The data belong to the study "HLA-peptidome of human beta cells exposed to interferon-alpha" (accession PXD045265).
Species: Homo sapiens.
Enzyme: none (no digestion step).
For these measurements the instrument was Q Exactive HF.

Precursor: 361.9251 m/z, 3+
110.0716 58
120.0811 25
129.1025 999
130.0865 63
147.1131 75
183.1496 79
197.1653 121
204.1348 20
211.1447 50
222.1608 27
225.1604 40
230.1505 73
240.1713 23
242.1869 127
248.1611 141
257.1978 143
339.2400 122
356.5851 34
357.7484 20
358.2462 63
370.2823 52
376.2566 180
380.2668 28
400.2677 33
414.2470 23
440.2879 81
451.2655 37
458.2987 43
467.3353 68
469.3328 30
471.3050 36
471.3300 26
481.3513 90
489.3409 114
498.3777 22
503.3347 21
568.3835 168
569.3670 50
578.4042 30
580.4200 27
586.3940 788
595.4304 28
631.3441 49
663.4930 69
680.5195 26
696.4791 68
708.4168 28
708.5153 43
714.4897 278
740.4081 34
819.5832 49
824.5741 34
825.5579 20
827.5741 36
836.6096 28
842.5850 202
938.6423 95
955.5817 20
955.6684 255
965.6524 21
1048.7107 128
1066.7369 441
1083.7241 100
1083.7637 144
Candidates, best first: {"KIKKPIKTK": 0.99}
Modifications: none
Calculated monoisotopic mass: 1082.7540 Da
Explained intensity: 77%
Bonds covered: 8 of 8
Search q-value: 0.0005
Protein match: Formin-like protein 2 (FMNL2, Q96PY5)
Location: 615-623
Matched peaks:
110.0716 58 none
120.0811 25 none
129.1025 999 y_1-H2O
130.0865 63 y_1-NH3
147.1131 75 y_1
183.1496 79 internal PI-CO
197.1653 121 none
204.1348 20 none
211.1447 50 internal PI
222.1608 27 none
225.1604 40 b_2-NH3
230.1505 73 y_2-H2O
240.1713 23 none
242.1869 127 b_2
248.1611 141 y_2
257.1978 143 internal KK
339.2400 122 internal KPI
356.5851 34 none
357.7484 20 y_6++
358.2462 63 y_3-H2O
370.2823 52 b_3
376.2566 180 y_3
380.2668 28 none
400.2677 33 none
414.2470 23 none
440.2879 81 internal PIKT
451.2655 37 none
458.2987 43 none
467.3353 68 internal IKKP
469.3328 30 b_8++
471.3050 36 none
471.3300 26 y_4-H2O
481.3513 90 b_4-NH3
489.3409 114 y_4
498.3777 22 b_4
503.3347 21 none
568.3835 168 y_5-H2O
569.3670 50 y_5-NH3
578.4042 30 b_5-NH3
580.4200 27 none
586.3940 788 y_5
595.4304 28 b_5
631.3441 49 none
663.4930 69 none
680.5195 26 a_6
696.4791 68 y_6-H2O
708.4168 28 none
708.5153 43 b_6
714.4897 278 y_6
740.4081 34 none
819.5832 49 b_7-NH3
824.5741 34 y_7-H2O
825.5579 20 y_7-NH3
827.5741 36 none
836.6096 28 b_7
842.5850 202 y_7
938.6423 95 y_8-NH3
955.5817 20 none
955.6684 255 y_8
965.6524 21 none
1048.7107 128 none
1066.7369 441 none
1083.7241 100 none
1083.7637 144 parent